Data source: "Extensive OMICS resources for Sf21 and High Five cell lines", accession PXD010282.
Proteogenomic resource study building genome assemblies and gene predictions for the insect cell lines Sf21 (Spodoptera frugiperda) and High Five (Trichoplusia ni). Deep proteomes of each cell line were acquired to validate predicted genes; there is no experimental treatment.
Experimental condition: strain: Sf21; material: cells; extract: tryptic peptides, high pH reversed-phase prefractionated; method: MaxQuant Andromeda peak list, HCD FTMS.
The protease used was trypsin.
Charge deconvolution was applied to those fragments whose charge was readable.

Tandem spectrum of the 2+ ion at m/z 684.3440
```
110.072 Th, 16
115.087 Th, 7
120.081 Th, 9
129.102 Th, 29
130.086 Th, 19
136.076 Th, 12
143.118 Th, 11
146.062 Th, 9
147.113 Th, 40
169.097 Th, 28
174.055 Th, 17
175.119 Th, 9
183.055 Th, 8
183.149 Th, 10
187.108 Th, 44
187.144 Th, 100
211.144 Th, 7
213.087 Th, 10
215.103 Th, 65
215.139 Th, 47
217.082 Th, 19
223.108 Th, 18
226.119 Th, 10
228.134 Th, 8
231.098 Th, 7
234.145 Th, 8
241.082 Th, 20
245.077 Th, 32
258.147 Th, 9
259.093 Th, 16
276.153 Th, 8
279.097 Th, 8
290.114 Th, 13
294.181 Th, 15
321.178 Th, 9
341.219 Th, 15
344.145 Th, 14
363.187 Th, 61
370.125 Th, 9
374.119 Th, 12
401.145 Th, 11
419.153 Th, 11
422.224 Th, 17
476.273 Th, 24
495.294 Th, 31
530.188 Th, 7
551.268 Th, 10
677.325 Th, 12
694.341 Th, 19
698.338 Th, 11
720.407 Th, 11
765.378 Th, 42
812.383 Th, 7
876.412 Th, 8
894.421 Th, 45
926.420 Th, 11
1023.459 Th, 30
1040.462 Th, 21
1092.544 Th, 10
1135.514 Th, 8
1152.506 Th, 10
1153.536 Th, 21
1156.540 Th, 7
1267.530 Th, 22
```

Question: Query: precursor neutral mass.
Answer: Result 1366.673 Da; calc: (m/z − 1.00728) × 2.

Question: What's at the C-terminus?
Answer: K = lysine.

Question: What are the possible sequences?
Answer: TLLNNNFETSSK (confident)

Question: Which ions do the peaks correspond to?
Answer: 120.081 immonium F; 129.102 y1-H2O; 130.086 y1-NH3; 147.113 y1; 187.144 a2; 215.139 b2; 234.145 y2; 321.178 y3; 341.219 int LLN; 422.224 y4; 551.268 y5; 698.338 y6; 812.383 y7; 926.420 y8; 1040.462 y9; 1153.536 y10

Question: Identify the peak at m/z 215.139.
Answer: The ion b2 accounts for m/z 215.139: the first 2 residues (TL), charge 1+.

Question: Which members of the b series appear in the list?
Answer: b2.

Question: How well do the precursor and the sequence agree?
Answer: +0.4 ppm, based on a calculated m/z of 684.3437.